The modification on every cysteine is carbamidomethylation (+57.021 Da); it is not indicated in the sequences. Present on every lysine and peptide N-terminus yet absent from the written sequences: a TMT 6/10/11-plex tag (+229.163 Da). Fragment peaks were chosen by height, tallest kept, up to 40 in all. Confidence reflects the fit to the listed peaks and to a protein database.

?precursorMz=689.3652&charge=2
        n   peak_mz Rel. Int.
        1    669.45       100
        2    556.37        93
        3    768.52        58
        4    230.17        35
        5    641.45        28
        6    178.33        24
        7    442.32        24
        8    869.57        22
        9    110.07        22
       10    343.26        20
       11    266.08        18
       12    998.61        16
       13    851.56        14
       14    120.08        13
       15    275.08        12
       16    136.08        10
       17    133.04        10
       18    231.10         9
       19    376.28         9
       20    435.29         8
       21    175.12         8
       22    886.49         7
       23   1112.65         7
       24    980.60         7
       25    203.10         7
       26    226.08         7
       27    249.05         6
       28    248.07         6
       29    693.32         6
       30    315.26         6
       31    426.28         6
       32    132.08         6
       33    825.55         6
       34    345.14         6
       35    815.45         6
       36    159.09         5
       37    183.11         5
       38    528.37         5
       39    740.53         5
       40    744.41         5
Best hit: LVNIVTENCS
Assignment confidence: 99%
Close rivals: none
Modified residues: only the fixed ones
Chemical formula: C55[13C]4H101N14[15N]O20S
Monoisotopic mass: 1376.7173 Da
Mass error: -1.0 ppm
Explained intensity: 76%
Backbone bonds with an ion: 8 of 9
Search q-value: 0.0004
From protein: Deubiquitinase OTUD6B (OTUD6B, Q8N6M0)
Organism: Homo sapiens
Neutral mass: 1376.716 Da
Ions assigned: b4 (669.45); b3 (556.37); b5 (768.52); tag ion (230.17); a4 (641.45); b2 (442.32); b6 (869.57); b1 (343.26); y2 (266.08); b7 (998.61); b6-H2O (851.56); internal NC (275.08); imm(C(cam)) (133.04); internal TE (231.10); b8 (1112.65); b7-H2O (980.60); internal TE-CO (203.10); y2-H2O (248.07); a1 (315.26); internal TEN (345.14); a3 (528.37); a5 (740.53)

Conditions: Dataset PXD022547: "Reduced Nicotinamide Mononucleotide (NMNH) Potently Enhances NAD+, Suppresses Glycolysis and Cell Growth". Species of origin: Homo sapiens. Sample conditions: material: cultured cells. The proteins underwent trypsin digestion. Acquired on Orbitrap Fusion Lumos with HCD.